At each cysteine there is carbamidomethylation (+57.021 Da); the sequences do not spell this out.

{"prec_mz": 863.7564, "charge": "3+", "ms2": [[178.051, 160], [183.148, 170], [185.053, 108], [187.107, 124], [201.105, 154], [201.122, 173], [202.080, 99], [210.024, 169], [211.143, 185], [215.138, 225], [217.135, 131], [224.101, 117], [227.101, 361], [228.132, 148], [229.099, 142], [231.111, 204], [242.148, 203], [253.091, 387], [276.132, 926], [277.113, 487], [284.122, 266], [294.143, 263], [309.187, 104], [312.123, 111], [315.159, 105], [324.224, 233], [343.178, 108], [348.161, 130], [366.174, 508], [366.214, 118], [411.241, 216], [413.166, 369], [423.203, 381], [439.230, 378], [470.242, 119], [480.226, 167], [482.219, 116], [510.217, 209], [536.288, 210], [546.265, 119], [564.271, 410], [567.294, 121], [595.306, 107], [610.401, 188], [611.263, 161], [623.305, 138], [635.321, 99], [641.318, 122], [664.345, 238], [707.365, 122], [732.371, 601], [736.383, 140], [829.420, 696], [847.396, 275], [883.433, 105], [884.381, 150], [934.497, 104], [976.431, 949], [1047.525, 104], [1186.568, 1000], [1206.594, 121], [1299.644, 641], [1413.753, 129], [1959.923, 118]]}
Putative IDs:
* DHLPTPGEEPLILMCGPPPMIQF, probability 0.99
Modifications: only the fixed ones | Calculated monoisotopic mass: 2588.2477 Da | Error: -0.1 ppm | Backbone bonds with an ion: 11 of 22 | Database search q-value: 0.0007 | Protein's organism: Mus musculus | Measured neutral mass: 2588.247 Da | Termini: one end was not made by the enzyme | Order not shown by the fragments: D1-H2, P4-T5, P6-E8, P10-L11, L13-G16, P19-I21, Q22-F23
Ions assigned:
* 183.148 = LP-CO internal
* 201.105 = PM-CO internal
* 211.143 = LP internal
* 227.101 = EP internal
* 229.099 = PM internal
* 242.148 = IQ internal
* 253.091 = b2
* 276.132 = y2-H2O
* 277.113 = y2-NH3
* 284.122 = PGE internal
* 294.143 = y2
* 324.224 = PLI internal
* 348.161 = b3-H2O
* 366.174 = b3
* 413.166 = PGEE internal
* 423.203 = PPPM internal
* 470.242 = PMIQ internal
* 482.219 = PTPGE internal
* 510.217 = PGEEP internal
* 536.288 = PPPMI internal
* 546.265 = b5-H2O
* 564.271 = b5
* 567.294 = PPMIQ internal
* 611.263 = PTPGEE internal
* 635.321 = y5
* 641.318 = b12-H2O²⁺
* 664.345 = PPPMIQ internal
* 732.371 = y6
* 829.420 = y7
* 847.396 = b8
* 976.431 = b9
* 1186.568 = b11
* 1299.644 = b12

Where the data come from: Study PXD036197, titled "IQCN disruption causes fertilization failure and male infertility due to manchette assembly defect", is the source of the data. Source species: Mus musculus. The sample: strain: C57BL/6J; material: testis; time: 8 weeks of age; extract: calmodulin immunoprecipitation eluate. Digestion of the proteins employed trypsin. The instrument in this experiment was Q Exactive HF. Multiply charged fragments may be listed at their singly charged m/z, since the data were charge-deconvoluted.